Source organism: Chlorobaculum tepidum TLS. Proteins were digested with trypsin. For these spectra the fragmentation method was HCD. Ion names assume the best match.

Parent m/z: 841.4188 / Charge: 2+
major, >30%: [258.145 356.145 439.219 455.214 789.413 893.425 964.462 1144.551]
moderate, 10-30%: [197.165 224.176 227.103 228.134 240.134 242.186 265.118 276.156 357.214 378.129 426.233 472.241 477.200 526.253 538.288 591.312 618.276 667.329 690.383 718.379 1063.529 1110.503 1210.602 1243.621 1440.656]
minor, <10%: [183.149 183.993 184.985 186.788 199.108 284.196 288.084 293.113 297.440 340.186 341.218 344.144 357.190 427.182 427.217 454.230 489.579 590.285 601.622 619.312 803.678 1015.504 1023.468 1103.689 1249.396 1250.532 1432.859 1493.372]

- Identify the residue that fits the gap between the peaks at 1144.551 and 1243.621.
  Spacing 99.070 -> valine (V), residue mass 99.068.

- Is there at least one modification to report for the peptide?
  No, none to report.

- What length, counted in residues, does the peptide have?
  14 residues long.

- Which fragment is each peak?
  {"276.156": "y2 +EK", "439.219": "y3 +Y", "538.288": "y4 +V", "667.329": "y5 +E", "893.425": "y7 +PE", "964.462": "y8 +A", "1063.529": "y9 +V", "1210.602": "y10 +F", "1440.656": "y12 +DD", "242.186": "b2 +KL", "357.214": "b3 +D", "472.241": "b4 +D", "619.312": "b5 +F", "718.379": "b6 +V", "789.413": "b7 +A", "1015.504": "b9 +PE", "1144.551": "b10 +E", "1243.621": "b11 +V", "258.145": "y2-H2O", "224.176": "b2-H2O", "340.186": "b3-NH3", "454.230": "b4-H2O", "455.214": "b4-NH3", "591.312": "a5", "690.383": "a6", "199.108": "int(PE-CO)", "227.103": "int(PE)", "265.118": "int(YE-CO)", "293.113": "int(YE)", "344.144": "int(LDD)", "356.145": "int(PEE)", "378.129": "int(DDF)", "427.182": "int(APEE)", "477.200": "int(DDFV)", "618.276": "int(PEEVY)"}

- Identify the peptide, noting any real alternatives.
  1. KLDDFVAPEEVYEK [0.99]